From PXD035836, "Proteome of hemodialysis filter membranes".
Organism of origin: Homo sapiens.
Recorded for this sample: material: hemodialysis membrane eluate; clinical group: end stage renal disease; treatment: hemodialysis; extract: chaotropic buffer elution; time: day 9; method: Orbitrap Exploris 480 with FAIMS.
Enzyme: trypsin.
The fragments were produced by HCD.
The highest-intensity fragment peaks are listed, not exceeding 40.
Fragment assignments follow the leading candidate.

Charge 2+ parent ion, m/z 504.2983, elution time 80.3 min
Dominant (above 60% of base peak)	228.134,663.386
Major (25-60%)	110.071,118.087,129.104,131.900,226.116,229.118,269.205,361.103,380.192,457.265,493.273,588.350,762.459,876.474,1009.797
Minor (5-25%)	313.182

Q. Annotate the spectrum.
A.
* 118.087 = y1
* 380.192 = b3
* 493.273 = b4
* 663.386 = b6
* 762.459 = b7
* 228.134 = y2-H2O
* 229.118 = y2-NH3
* 588.350 = b5-H2O
* 110.071 = immonium H

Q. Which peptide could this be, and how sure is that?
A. ELHLLGVQV
ID confidence: firm

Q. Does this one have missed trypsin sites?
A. The peptide contains none.

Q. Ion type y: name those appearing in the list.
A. y1.

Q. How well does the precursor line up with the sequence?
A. The deviation from the calculated m/z of 504.2978 is +0.9 ppm.

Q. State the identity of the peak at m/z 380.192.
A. m/z 380.192 is due to b3, that is, the first 3 residues (ELH), charge 1+.